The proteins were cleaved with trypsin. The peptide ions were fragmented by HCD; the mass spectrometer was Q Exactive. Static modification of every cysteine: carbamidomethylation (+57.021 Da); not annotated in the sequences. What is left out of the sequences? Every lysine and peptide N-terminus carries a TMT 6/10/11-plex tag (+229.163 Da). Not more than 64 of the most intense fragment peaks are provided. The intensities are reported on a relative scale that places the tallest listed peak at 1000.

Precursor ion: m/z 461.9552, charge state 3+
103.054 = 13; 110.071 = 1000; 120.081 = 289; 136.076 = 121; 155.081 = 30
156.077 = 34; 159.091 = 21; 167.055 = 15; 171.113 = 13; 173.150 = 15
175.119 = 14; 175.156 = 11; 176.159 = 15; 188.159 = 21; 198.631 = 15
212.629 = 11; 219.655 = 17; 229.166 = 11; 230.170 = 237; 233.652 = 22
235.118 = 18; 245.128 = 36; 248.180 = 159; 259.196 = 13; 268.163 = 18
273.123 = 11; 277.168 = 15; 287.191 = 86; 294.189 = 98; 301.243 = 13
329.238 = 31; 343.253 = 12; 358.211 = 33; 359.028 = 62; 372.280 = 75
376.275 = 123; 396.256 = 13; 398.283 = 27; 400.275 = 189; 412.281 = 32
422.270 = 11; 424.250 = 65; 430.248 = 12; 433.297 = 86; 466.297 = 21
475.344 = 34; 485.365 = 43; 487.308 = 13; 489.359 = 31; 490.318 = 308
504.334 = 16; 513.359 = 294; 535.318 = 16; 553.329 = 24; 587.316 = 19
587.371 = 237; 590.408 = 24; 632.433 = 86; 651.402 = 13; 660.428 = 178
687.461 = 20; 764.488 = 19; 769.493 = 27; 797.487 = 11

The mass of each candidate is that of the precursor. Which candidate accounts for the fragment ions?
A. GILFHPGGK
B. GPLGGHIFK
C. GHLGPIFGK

Final answer: A, GILFHPGGK. Matches (b and y ions) = 10 for A, 2 for B and 5 for C.

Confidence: almost certain, 99%
Peak labels: 110.071 [imm H], 120.081 [imm F], 155.081 [internal-PG], 230.170 [intact tag], 235.118 [internal-HP], 259.196 [a1], 287.191 [b1], 294.189 [y4++], 372.280 [a2], 376.275 [y1], 400.275 [b2], 433.297 [y2], 485.365 [a3], 490.318 [y3], 513.359 [b3], 587.371 [y4], 632.433 [a4], 660.428 [b4], 769.493 [a5], 797.487 [b5]